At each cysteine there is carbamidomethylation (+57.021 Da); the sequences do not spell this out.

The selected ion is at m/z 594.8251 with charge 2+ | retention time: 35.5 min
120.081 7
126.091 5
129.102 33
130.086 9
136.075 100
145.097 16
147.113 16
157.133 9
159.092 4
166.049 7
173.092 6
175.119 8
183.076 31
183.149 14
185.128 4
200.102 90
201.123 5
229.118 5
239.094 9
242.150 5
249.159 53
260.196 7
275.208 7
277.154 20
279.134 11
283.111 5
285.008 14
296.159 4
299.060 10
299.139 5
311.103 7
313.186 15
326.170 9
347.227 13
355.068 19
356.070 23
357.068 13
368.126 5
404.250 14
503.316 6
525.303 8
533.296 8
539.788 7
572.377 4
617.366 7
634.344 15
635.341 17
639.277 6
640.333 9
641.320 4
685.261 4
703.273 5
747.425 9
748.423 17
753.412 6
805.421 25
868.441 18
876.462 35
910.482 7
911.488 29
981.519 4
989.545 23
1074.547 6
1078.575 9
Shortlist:
1. AQIAGMNVGSLK - 99%
Modifications: none
Elemental formula: C50H89N15O16S
Precursor error: +2.0 ppm
Order not shown by the fragments: A1-Q2, G5-M6
Fragment ions: y1-18 = 129.102, y1-17 = 130.086, y1 = 147.113, b2-17 = 183.076, b2 = 200.102, internal IAG = 242.150, y2 = 260.196, b3-17 = 296.159, b3 = 313.186, y3 = 347.227, y4 = 404.250, y5 = 503.316, y6 = 617.366, y8 = 805.421, y9 = 876.462, y10 = 989.545

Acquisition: The digesting enzyme was trypsin. Recorded with HCD fragmentation (instrument: Q Exactive).